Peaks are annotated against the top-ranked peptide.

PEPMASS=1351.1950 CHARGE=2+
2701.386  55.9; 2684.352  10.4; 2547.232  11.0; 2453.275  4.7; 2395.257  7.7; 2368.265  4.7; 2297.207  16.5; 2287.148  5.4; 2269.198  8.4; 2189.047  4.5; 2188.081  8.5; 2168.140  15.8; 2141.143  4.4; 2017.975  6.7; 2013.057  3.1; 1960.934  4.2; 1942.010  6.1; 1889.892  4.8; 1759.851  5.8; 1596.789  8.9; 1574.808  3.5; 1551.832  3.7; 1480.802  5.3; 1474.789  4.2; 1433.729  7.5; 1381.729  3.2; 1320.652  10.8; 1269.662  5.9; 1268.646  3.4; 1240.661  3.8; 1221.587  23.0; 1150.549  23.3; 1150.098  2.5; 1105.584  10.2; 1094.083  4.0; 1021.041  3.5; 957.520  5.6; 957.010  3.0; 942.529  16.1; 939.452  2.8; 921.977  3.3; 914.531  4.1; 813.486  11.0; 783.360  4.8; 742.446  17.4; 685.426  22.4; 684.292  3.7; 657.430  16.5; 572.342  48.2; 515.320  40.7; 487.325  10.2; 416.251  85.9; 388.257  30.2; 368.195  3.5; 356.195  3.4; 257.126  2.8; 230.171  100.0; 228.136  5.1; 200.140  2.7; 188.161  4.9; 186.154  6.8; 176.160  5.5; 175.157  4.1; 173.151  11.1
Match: none found
Measured neutral mass: 2700.375 Da

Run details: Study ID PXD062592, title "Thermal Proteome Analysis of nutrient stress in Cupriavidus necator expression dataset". The sample under study is from Cupriavidus necator H16. Cells lysed in urea or heated over a 30–100 °C gradient then lysed; tryptic digestion, TMT-10plex labelling for thermal profiling; nano-LC C18, 300 min gradient; Q Exactive positive mode, top-12 DDA HCD; MaxQuant search. Sample conditions: strain: H16; material: cells. Protease: trypsin. Spectra were acquired on Q Exactive. The software merged each recognised isotope cluster into one peak at charge 1.